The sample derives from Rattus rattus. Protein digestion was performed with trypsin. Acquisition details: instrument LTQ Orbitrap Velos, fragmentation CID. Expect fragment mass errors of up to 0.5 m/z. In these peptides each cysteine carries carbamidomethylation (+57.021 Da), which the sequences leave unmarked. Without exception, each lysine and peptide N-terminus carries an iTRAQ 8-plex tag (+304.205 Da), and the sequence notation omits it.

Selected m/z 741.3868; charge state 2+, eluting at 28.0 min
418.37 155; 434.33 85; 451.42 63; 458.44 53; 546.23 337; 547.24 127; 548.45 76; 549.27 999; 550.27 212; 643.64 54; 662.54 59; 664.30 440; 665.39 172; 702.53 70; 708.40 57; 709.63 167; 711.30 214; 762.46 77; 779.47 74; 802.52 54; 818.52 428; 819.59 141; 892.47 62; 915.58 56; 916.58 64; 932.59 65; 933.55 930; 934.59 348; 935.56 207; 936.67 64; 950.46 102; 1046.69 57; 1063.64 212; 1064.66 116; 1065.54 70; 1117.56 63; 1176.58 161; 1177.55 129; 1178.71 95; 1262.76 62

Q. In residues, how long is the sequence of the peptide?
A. Number of residues: 9.

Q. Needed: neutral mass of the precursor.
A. Computed: 1480.759 Da. Method: (m/z − 1.00728) × 2.

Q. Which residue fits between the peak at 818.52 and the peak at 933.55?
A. A difference of 115.03 is observed; it matches aspartate (D), residue mass 115.03.

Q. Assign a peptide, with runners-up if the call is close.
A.
* ERLDDLCTR (high, 99%)

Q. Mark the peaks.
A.
- b1, 434.33
- y4, 549.27
- y4 isotope, 550.27
- y5, 664.30
- y5 isotope, 665.39
- y6-NH3, 762.46
- y6, 779.47
- b4, 818.52
- b4 isotope, 819.59
- y7, 892.47
- b5-H2O, 915.58
- b5-NH3, 916.58
- b5, 933.55
- b5 isotope, 934.59
- b6, 1046.69

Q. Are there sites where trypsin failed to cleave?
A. 1 skipped, after R2.

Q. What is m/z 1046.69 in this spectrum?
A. m/z 1046.69 is due to b6, that is, the first 6 residues (ERLDDL), charge 1+.

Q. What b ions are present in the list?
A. b1, b4, b5 and b6.

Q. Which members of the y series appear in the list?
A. y4, y5, y6 and y7.